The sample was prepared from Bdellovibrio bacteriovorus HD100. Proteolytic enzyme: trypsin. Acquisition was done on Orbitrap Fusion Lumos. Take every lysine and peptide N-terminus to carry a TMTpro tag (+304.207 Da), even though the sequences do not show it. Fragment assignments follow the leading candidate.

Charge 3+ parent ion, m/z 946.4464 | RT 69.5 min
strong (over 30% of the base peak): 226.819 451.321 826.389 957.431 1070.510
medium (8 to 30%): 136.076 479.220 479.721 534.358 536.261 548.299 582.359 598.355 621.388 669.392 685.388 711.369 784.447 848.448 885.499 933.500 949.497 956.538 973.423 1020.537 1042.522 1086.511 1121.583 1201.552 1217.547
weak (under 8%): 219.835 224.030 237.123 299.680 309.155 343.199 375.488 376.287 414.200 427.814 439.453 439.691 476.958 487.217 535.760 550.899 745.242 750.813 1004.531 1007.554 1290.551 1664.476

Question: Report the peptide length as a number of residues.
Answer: 20 residues long.

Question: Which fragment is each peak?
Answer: 451.321 -> y1, 598.355 -> y2, 299.680 -> y2 2+, 685.388 -> y3, 343.199 -> y3 2+, 848.448 -> y4, 949.497 -> y5, 1020.537 -> y6, 1121.583 -> y7, 548.299 -> b2, 711.369 -> b3, 826.389 -> b4, 957.431 -> b5, 1070.510 -> b6, 1201.552 -> b7, 534.358 -> y2-CH4SO, 621.388 -> y3-CH4SO, 784.447 -> y4-CH4SO, 885.499 -> y5-CH4SO, 956.538 -> y6-CH4SO, 1042.522 -> a6, 136.076 -> imm. Y

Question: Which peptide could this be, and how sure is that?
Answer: {"NEYDMLMSNDGAATATYSM[Oxidation]K": 0.99}

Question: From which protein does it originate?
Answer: Uncharacterized protein (Bd1320, Q6MND8), residues 84 to 103.